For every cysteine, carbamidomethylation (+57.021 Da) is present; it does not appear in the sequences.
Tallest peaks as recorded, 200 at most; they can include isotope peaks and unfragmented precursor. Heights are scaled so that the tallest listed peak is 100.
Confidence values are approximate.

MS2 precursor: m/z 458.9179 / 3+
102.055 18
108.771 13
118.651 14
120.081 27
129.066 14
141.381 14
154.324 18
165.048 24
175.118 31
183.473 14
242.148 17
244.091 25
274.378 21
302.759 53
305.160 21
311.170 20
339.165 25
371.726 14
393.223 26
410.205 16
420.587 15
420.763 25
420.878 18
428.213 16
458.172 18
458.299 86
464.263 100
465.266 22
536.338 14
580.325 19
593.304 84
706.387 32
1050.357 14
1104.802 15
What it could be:
* ENIALQLEAAFR: 0.99
Formula: C61H99N17O19
Calculated mass: 1373.7303 Da
Error: +1.1 ppm
Intensity explained: 51%
Bond coverage: 7 of 11
Protein: ATP synthase subunit b, mitochondrial (ATPsynB, Q94516)
Protein's organism: Drosophila melanogaster
Order not fixed by the main ion series: E1-N2, I3-A4, L5-Q6, A10-F11
Peak identities: {"102.055": "a1", "120.081": "immonium F", "175.118": "y1", "242.148": "internal LQ", "244.091": "b2", "305.160": "y2-NH3", "339.165": "b3-H2O", "393.223": "y3", "410.205": "b4-H2O", "428.213": "b4", "464.263": "y4", "465.266": "y4 M+1", "593.304": "y5", "706.387": "y6"}

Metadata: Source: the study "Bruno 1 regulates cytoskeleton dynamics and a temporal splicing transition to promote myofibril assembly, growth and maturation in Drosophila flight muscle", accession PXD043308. Sample organism: Drosophila melanogaster. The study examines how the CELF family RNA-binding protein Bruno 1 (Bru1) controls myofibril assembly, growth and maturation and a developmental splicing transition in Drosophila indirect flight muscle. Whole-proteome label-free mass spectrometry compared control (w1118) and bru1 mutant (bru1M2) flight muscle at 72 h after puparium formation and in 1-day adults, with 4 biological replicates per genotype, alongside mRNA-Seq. Recorded for this sample: material: flight muscle. The proteins were cleaved with trypsin. Note that the data were acquired on Q Exactive HF with HCD fragmentation.